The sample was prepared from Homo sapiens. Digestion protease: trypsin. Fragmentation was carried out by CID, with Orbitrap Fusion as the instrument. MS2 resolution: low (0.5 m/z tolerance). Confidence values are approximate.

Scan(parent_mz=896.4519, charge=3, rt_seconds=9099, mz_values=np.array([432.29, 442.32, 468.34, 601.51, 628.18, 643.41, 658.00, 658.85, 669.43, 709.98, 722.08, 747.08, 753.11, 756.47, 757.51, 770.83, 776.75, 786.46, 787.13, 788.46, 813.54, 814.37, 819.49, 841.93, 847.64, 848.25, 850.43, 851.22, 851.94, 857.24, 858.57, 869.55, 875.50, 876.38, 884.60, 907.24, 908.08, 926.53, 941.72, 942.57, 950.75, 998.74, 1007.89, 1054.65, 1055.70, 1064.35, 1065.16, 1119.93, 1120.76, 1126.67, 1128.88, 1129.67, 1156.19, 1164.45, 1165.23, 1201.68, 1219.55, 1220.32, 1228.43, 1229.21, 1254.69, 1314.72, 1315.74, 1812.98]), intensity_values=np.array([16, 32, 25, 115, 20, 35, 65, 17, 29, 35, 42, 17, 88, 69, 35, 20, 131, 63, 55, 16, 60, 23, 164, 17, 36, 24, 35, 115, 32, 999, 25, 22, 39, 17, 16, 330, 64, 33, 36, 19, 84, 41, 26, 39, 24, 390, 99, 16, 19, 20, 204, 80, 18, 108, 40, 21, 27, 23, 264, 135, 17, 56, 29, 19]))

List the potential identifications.
* (+304.21)-YC(+57.02)GQLQM(+15.99)IQEQISNLEAQIT (0.99)

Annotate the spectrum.
b15++ = 1064.35; b12++ = 907.24; b18++ = 1228.43; b16++ = 1128.88; b7++ = 601.51; b17++ = 1164.45; b13++ = 950.75; b10++ = 786.46; b4 = 813.54; b8 = 1314.72; b6 = 1054.65; y8 = 875.50; b11++ = 850.43; b5 = 926.53; b8 isotope = 1315.74; y8-NH3 = 858.57; b1 = 468.34; b6 isotope = 1055.70; b4 isotope = 814.37; b7 = 1201.68; b2 = 628.18; b12 = 1812.98; y8 isotope = 876.38; y4 = 432.29; y7 = 788.46

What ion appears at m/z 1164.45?
m/z 1164.45 is b17++: the first 17 residues (YCGQLQMIQEQISNLEA), charge 2+.

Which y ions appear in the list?
y4, y7 and y8.

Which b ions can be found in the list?
b1, b2, b4, b5, b6, b7, b8, b10, b11, b12, b13, b15, b16, b17 and b18.

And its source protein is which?
Keratin, type I cytoskeletal 9 (KRT9, P35527), residues 405 to 424.